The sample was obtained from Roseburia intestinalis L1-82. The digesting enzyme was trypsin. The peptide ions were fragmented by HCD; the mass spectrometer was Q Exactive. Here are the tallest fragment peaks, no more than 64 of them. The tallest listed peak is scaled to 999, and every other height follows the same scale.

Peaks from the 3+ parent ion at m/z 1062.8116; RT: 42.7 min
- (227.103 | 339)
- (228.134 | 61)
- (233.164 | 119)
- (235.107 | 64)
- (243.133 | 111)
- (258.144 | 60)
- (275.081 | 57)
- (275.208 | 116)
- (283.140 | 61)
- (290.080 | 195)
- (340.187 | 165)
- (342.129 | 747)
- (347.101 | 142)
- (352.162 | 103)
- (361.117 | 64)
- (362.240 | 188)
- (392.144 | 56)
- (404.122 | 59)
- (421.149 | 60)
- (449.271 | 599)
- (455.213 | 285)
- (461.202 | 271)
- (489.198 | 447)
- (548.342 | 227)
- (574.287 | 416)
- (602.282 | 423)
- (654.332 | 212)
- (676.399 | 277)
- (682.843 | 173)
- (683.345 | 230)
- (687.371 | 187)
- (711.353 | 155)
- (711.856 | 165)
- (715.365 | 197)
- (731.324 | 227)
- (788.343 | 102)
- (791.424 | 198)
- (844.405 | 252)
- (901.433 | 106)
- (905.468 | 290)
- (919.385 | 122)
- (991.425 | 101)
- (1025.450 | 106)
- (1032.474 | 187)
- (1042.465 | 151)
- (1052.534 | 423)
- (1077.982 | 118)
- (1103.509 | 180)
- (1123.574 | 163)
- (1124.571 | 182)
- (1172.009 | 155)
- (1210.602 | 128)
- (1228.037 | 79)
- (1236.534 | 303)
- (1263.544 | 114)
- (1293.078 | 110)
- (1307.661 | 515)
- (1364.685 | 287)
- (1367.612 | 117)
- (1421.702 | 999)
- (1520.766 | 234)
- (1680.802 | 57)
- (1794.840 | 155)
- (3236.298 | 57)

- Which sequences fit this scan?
  LPEDFIEGMAC(+57.02)EGGC(+57.02)VGGPSAFNDQVSSKK, probability 99%

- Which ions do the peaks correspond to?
  1421.702	y(14)
342.129	int. PED
449.271	y(4)
1307.661	y(12)
489.198	int. PEDF
1052.534	y(9)
602.282	b(5)
574.287	a(5)
227.103	int. PE
1236.534	y(24)++
905.468	y(8)
1364.685	y(13)
455.213	b(4)
676.399	y(6)
844.405	b(7)
1520.766	y(15)
683.345	y(13)++ isotope
548.342	y(5)
731.324	int. PEDFIE
654.332	y(12)++
791.424	y(7)
715.365	b(6)
290.080	int. C(+57.02)E
362.240	y(3)
1032.474	b(9)
687.371	a(6)
1124.571	y(10) isotope
1103.509	b(10)
682.843	y(13)++
340.187	b(3)
711.856	y(14)++ isotope
1123.574	y(10)
711.353	y(14)++
1794.840	y(18)
1172.009	y(23)++
1042.465	y(20)++
347.101	int. C(+57.02)EG
1210.602	y(11)
1077.982	y(21)++
275.208	y(2)
1263.544	b(11)
243.133	int. IE
1293.078	y(25)++
901.433	b(8)
361.117	int. AC(+57.02)E
228.134	int. QV
404.122	int. C(+57.02)EGG
275.081	int. GGC(+57.02)
1680.802	y(16)
392.144	int. EDF

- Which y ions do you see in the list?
  y2, y3, y4, y5, y6, y7, y8, y9, y10, y11, y12, y13, y14, y15, y16, y18, y20, y21, y23, y24 and y25.

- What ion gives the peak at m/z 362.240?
  The ion at m/z 362.240 is y(3), corresponding to the last 3 residues (SKK), charge 1+.

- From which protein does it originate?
  Iron hydrogenase 1 (RIL182_02332, A0AAQ2Z6R5), residues 422 to 451 (not unique: other genes encoding it, 1).

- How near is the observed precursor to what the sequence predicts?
  Theoretical m/z 1062.8107; mass error +0.8 ppm.